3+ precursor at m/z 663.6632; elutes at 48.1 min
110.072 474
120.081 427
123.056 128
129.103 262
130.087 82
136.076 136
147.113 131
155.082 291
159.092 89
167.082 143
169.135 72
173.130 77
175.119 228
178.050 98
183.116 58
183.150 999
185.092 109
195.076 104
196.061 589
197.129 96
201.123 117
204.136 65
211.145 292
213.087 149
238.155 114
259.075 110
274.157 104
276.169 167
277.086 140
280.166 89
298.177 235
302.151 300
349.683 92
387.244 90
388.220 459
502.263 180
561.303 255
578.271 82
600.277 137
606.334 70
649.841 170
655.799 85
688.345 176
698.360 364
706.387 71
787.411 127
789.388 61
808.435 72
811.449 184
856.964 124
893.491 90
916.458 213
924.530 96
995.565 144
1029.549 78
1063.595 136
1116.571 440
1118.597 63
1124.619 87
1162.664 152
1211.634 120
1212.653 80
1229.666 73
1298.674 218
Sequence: EM(ox)PGFISSEALLHGVETR
Confidence: 0.99
Runners-up: n/a
PTMs: oxidation on M2
Calculated monoisotopic mass: 1987.9673 Da
Precursor error: +0.2 ppm
Matched intensity: 36%
Bonds covered: 13 of 17
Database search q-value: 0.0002
Neutral mass: 1987.968 Da
Order not fixed by the main ion series: E1-M2, G4-F5, G14-E16
Peak annotations: 110.072 = imm(H) | 120.081 = imm(F) | 175.119 = y1 | 213.087 = b2-CH4SO | 259.075 = b2-H2O | 276.169 = y2 | 277.086 = b2 | 302.151 = int. PGF | 349.683 = y6++ | 561.303 = y5 | 606.334 = y11++ | 649.841 = y12++ | 698.360 = y6 | 706.387 = y13++ | 808.435 = y15++ | 811.449 = y7 | 856.964 = y16++ | 924.530 = y8 | 995.565 = y9 | 1124.619 = y10 | 1211.634 = y11 | 1298.674 = y12

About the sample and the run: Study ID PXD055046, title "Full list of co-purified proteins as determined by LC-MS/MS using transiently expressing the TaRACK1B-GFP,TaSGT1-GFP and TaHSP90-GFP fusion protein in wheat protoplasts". Biological source: Triticum aestivum. Sample conditions: material: protoplasts; genotype: transient expression of TaSGT1-GFP; treatment: bait TaSGT1-GFP; time: 16 h after transfection; extract: immunoprecipitation eluate. Proteolytic enzyme: trypsin. Method used for fragmentation: HCD.